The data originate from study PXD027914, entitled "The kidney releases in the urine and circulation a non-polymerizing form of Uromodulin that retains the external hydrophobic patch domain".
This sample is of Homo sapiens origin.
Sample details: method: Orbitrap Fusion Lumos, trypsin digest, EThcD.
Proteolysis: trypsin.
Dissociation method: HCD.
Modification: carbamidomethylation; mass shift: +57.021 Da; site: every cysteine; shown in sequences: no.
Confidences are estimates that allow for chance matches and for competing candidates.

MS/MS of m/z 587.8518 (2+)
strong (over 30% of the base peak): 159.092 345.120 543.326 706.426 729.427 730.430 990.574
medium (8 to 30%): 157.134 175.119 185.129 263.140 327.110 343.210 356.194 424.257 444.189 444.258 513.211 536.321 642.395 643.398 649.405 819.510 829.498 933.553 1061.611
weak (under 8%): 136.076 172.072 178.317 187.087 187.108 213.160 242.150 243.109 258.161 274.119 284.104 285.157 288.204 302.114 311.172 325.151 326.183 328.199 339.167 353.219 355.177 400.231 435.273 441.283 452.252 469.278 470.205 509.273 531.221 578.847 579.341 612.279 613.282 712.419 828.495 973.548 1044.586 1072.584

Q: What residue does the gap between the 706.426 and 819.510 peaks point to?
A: Between the peaks lies a gap of 113.084, matching leucine or isoleucine (L/I), for which the residue mass is 113.084.

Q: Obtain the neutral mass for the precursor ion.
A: Subtract 1.00728 from the m/z and multiply the result by 2: 1173.689 Da.

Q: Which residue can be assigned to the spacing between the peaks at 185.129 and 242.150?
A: Subtraction gives 57.021, which matches the residue mass of glycine (G) (57.021).

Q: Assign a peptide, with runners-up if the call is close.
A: LAGNLGLTFLR (prob. 0.99)

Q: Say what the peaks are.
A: 157.134 a2 | 172.072 int(GN) | 175.119 y1 | 185.129 b2 | 242.150 b3 | 243.109 int(AGN) | 285.157 int(GNL) | 288.204 y2 | 328.199 a4 | 339.167 b4-NH3 | 356.194 b4 | 435.273 y3 | 441.283 a5 | 452.252 b5-NH3 | 469.278 b5 | 509.273 b6-NH3 | 536.321 y4 | 578.847 parent-H2O 2+ | 579.341 parent-NH3 2+ | 649.405 y5 | 706.426 y6 | 819.510 y7 | 933.553 y8 | 973.548 y9-NH3 | 990.574 y9 | 1044.586 y10-NH3 | 1061.611 y10

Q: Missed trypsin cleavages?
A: Zero missed sites.

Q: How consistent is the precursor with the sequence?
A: The theoretical value, m/z 587.8508, yields a relative error of +1.7 ppm.

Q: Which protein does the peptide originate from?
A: N-acetylmuramoyl-L-alanine amidase (PGLYRP2, Q96PD5), residues 223 to 233.